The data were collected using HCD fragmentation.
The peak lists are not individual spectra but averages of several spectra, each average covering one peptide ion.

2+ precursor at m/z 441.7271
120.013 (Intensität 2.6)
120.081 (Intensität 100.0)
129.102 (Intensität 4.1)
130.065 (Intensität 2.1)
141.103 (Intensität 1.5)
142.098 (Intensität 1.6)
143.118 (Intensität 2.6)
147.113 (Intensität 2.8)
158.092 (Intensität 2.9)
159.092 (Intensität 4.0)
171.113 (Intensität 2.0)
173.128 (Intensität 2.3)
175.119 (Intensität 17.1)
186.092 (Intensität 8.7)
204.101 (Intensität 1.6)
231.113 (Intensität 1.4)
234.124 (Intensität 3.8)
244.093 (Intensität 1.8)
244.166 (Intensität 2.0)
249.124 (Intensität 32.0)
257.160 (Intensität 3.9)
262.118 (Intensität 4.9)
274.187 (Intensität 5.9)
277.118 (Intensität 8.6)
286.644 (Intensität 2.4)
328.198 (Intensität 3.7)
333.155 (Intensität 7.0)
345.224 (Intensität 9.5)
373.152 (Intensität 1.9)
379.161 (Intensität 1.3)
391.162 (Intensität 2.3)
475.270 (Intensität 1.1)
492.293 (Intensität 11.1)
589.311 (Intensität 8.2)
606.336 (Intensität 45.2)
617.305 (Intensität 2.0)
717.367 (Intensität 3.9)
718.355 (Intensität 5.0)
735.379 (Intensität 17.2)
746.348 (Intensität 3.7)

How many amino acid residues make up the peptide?
It contains 7 residues.

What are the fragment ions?
* 175.119 = y1 +R
* 274.187 = y2 +V
* 345.224 = y3 +A
* 492.293 = y4 +F
* 606.336 = y5 +N
* 735.379 = y6 +E
* 277.118 = b2 +FE
* 391.162 = b3 +N
* 158.092 = y1-NH3
* 257.160 = y2-NH3
* 328.198 = y3-NH3
* 475.270 = y4-NH3
* 589.311 = y5-NH3
* 717.367 = y6-H2O
* 718.355 = y6-NH3
* 373.152 = b3-H2O
* 249.124 = a2
* 143.118 = int AV-CO
* 171.113 = int AV
* 234.124 = int NF-CO
* 244.093 = int EN
* 262.118 = int NF
* 333.155 = int NFA
* 120.081 = immonium F

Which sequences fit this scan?
FENFAVR, probability 0.99

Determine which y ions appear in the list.
y1, y2, y3, y4, y5 and y6.

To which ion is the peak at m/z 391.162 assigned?
m/z 391.162 is labelled b3, which refers to the first 3 residues (FEN), charge 1+.